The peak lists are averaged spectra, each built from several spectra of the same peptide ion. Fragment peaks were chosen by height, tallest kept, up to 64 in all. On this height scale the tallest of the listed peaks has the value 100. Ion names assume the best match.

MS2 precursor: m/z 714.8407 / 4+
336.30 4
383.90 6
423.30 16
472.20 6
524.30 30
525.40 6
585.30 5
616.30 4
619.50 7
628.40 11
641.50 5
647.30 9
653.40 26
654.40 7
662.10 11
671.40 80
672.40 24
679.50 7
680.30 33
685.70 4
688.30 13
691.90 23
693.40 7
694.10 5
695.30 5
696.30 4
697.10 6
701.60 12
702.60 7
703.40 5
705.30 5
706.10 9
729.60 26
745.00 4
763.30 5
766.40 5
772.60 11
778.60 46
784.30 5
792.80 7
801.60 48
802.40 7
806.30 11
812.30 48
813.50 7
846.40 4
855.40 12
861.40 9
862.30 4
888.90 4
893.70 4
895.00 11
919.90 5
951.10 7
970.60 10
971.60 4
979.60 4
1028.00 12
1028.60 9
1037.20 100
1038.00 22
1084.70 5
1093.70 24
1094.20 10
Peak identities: y3 (423.30), y4 (524.30), y4 iso1 (525.40), y5-H2O or b18^3 (653.40), y5 (671.40), y5 iso1 (672.40), b19^3 (691.90), b20^3 (729.60), b13^2 (745.00), y6-H2O (766.40), b21^3 (778.60), b14^2 (801.60), b22^3 (812.30), b23^3 (861.40), b16^2 (893.70), b24^3 (895.00), b17^2 (951.10), b18-H2O^2 (970.60), b18^2 (979.60), b19-H2O^2 (1028.00), b19^2 (1037.20), b20^2 (1093.70)
Possible identities: {"YC(cam)AGWADKIHGQTIPSDGDIFTFTR": 0.99}
Mods: carbamidomethylation on C2
Calculated monoisotopic mass: 2855.3337 Da
Share of listed intensity explained: 63%
Bond coverage: 11 of 24
Protein match: Aldehyde dehydrogenase 1A1 (Aldh1a1, P51647)
Protein positions: 132-156
Taxon: Rattus norvegicus

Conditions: Material from Rattus norvegicus was analysed. Peptides were fragmented with CID. Fragment masses are of low resolution, good to about 0.5 m/z.